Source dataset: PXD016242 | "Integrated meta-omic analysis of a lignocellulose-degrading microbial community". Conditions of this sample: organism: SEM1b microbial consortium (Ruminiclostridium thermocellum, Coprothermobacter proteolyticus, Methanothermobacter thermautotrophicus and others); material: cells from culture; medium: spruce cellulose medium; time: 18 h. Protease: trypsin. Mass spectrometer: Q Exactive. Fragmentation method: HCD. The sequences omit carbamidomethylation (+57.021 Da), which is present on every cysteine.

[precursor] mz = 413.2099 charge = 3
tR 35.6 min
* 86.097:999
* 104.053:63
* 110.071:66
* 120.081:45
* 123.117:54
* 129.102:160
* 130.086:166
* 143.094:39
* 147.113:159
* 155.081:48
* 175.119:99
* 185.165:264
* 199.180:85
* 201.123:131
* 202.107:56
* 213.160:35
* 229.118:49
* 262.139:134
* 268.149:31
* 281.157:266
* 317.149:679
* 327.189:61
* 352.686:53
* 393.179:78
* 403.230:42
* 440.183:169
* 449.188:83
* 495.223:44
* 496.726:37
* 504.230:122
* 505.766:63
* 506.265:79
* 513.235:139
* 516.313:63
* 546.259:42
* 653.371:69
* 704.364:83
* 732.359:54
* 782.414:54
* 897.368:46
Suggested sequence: VLPGIDVLMDK, carrying a calcium ion in place of two protons (+37.947 Da) at an undetermined site, 90%
Protein match: Phosphoglycerate kinase (pgk, A3DBQ0)
Species: Acetivibrio thermocellus
Measured neutral mass: 1236.608 Da
Explained peaks:
ion	m/z
imm. L/I	86.10
imm. M	104.05
y1-H2O+	129.10
y1-NH3+	130.09
y1+	147.11
internal PG	155.08
a2+	185.17
b2+	213.16
y2+	262.14
y3+	393.18
y9-H2O++	504.23
y4+	506.27
y9++	513.24
a7+	704.36
b7+	732.36